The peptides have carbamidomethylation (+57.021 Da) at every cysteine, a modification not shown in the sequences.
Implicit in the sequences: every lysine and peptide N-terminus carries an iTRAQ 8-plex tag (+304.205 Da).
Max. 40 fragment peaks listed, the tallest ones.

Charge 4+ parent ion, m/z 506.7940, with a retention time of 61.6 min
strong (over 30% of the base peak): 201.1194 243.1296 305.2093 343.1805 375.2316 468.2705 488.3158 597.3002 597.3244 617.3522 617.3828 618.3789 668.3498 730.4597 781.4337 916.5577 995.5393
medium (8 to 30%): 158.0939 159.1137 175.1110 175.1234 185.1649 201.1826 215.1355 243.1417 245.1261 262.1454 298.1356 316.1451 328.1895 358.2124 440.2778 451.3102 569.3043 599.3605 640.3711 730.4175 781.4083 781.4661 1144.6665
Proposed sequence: YEALVDISVIEILSR 0.99
Mods: only the fixed ones
Elemental formula: C85[13C]7H154N21[15N]O28
Share of listed intensity explained: 61%
Bonds covered: 12 of 14
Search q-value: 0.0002
Neutral mass: 2023.147 Da
Stretches of unproven order: S8-V9, S14-R15
Assigned peaks:
  158.0939 y1-NH3
  245.1261 y2-NH3
  262.1454 y2
  305.2093 whole tag
  358.2124 y3-NH3
  375.2316 y3
  440.2778 a1
  468.2705 b1
  488.3158 y4
  597.3244 b2
  599.3605 y5-H2O
  617.3522 y5
  640.3711 a3
  668.3498 b3
  730.4597 y6
  781.4337 b4
  916.5577 y8
  995.5393 b6
  1144.6665 y10

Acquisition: The sample comes from Arachis hypogaea. Proteolytic enzyme: trypsin. The peptides were measured on TripleTOF 5600.